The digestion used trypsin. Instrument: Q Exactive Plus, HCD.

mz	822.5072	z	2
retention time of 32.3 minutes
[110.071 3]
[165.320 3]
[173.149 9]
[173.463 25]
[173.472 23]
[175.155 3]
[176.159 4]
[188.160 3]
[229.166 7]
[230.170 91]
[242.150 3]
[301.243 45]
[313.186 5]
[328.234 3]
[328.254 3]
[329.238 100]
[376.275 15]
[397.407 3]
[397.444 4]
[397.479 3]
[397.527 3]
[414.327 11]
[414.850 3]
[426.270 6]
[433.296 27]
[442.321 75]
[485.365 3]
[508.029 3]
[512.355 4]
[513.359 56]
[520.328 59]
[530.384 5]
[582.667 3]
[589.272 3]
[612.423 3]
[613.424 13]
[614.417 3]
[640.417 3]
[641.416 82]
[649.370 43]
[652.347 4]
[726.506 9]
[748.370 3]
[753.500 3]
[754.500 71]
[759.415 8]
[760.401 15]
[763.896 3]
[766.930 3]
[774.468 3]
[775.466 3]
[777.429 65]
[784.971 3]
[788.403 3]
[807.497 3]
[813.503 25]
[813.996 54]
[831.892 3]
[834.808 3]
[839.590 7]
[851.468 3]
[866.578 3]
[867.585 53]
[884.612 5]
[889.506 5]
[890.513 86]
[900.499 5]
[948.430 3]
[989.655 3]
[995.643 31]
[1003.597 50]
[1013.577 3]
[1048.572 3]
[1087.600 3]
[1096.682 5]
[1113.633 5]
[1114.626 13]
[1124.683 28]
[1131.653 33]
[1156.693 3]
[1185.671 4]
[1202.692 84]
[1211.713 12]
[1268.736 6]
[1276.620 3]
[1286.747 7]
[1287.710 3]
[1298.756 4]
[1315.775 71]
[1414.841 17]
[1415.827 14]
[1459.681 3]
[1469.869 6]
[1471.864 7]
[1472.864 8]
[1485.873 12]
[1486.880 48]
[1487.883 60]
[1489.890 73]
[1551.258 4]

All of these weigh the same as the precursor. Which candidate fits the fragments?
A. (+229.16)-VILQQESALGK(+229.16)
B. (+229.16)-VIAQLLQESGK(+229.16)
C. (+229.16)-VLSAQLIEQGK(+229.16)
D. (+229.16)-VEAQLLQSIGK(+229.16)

B

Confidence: secure
Ions assigned: 230.170 (intact tag), 242.150 (QL internal), 301.243 (a1), 313.186 (IAQ internal), 329.238 (b1), 376.275 (y1), 414.327 (a2), 426.270 (IAQL internal), 433.296 (y2), 442.321 (b2), 485.365 (a3), 513.359 (b3), 520.328 (y3), 613.424 (a4), 641.416 (b4), 649.370 (y4), 726.506 (a5), 754.500 (b5), 759.415 (y5-H2O), 760.401 (y5-NH3), 777.429 (y5), 813.503 (p-H2O++), 813.996 (p-NH3++), 839.590 (a6), 867.585 (b6), 890.513 (y6), 995.643 (b7), 1003.597 (y7), 1114.626 (y8-NH3), 1124.683 (b8), 1131.653 (y8), 1185.671 (y9-NH3), 1202.692 (y9), 1211.713 (b9), 1268.736 (b10), 1298.756 (y10-NH3), 1315.775 (y10)